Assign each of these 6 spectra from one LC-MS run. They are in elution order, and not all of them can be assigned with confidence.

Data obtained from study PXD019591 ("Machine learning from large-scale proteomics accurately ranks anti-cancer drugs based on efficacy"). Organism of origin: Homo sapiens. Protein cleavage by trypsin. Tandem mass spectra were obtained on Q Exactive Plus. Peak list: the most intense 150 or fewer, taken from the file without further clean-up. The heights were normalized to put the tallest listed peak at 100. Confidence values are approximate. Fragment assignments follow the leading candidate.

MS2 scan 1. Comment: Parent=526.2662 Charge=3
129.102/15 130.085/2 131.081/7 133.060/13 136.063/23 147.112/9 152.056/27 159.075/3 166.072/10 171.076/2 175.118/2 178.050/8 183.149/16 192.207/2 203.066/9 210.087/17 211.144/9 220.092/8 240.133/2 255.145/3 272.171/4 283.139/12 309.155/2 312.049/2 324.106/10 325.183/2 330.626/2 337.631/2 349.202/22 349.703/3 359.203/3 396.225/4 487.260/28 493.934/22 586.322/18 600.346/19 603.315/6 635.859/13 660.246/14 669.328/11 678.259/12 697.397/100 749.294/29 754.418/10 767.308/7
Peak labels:
- 175.12: y1 +R
- 272.17: y2 +P
- 359.20: y3 +S
- 487.26: y4 +Q
- 600.35: y5 +L
- 697.40: y6 +P
- 349.20: y6 2+
- 324.11: b2 +RS[Phospho]
- 767.31: b7
- 255.15: y2-NH3
- 678.26: b6-H2O
- 669.33: b7-H3PO4
- 749.29: b7-H2O
- 131.08: SA-CO internal
- 159.08: SA internal
- 183.15: IP-CO internal
- 211.14: IP internal
- 349.70: y6 2+ 13C
Possible identities: {"RS[Phospho]PTSSAIPLQSPR": "highly likely"}

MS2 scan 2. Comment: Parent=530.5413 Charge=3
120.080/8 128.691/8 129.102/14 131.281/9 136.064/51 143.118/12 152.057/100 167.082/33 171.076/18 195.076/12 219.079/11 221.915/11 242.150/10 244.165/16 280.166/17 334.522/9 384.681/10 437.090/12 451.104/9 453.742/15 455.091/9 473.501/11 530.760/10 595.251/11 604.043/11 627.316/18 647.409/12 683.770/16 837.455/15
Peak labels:
- 244.17: y2 +PK
- 595.25: y5 +PSS[Phospho]
- 219.08: b2 +MS
- 129.10: y1-H2O
- 120.08: F immonium
Possible identities: {"MSPVDFHT[Phospho]PSS[Phospho]PK": "about even", "MS[Phospho]PVDFHTPSS[Phospho]PK": "less likely", "MSPVDFHT[Phospho]PS[Phospho]SPK": "less likely"}
The doubt is over which residue is modified.

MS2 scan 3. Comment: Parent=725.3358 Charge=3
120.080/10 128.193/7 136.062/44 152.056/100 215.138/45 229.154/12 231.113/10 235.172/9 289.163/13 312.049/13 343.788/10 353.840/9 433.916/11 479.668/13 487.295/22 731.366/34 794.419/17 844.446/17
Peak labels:
- 289.16: y3 +GGR
- 487.30: y5 +VV
- 731.37: y7 +ED
- 844.45: y8 +L
- 215.14: a2
Possible identities: {"LEPNS[Phospho]PM[Oxidation]HGGTLLEDVVGGR": "about even", "LEPNSPM[Oxidation]HGGT[Phospho]LLEDVVGGR": "less likely"}
The doubt is over which residue is modified.

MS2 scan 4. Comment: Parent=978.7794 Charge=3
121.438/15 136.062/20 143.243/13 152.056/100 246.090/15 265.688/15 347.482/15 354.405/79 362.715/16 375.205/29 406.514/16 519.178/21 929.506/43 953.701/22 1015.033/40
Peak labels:
- 375.21: y3 +PMK
- 929.51: y8
- 519.18: b5
- 1015.03: y19-H3PO4 2+
Possible identities: {"DSMNATSTPAALS[Phospho]PSVLTT[Phospho]PSKIEPMK": "less likely", "DSMNATSTPAALS[Phospho]PS[Phospho]VLTTPSKIEPMK": "less likely", "DSMNATSTPAALSPS[Phospho]VLTT[Phospho]PSKIEPMK": "less likely", "DSMNATSTPAALS[Phospho]PSVLT[Phospho]TPSKIEPMK": "less likely"}
The doubt is over which residue is modified.

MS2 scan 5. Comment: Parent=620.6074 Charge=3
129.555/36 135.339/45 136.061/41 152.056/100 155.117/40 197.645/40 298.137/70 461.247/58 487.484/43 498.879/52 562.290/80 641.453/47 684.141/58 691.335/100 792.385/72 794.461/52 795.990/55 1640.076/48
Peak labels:
- 461.25: y4
- 562.29: y5 +T
- 691.34: y6 +E
- 792.39: y7 +T
- 298.14: b3-H3PO4
Possible identities: {"S[Phospho]LDEIAMDLTETGTQR": "highly likely"}

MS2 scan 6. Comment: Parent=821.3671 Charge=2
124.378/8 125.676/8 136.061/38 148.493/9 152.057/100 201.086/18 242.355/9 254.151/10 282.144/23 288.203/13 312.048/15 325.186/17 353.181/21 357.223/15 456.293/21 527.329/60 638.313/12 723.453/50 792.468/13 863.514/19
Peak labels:
- 288.20: y2 +LR
- 282.14: b3 +[Gln->pyro-Glu]-QGL
- 353.18: b4 +A
- 357.22: y3-H3PO4
- 456.29: y4-H3PO4
- 527.33: y5-H3PO4
- 723.45: y7-H3PO4
- 254.15: a3
- 325.19: a4
- 201.09: AE internal
Possible identities: {"[Gln->pyro-Glu]-QGLAETAS[Phospho]PVAVS[Phospho]LR": "highly likely", "[Gln->pyro-Glu]-QGLAET[Phospho]ASPVAVS[Phospho]LR": "less likely"}
The doubt is over which residue is modified.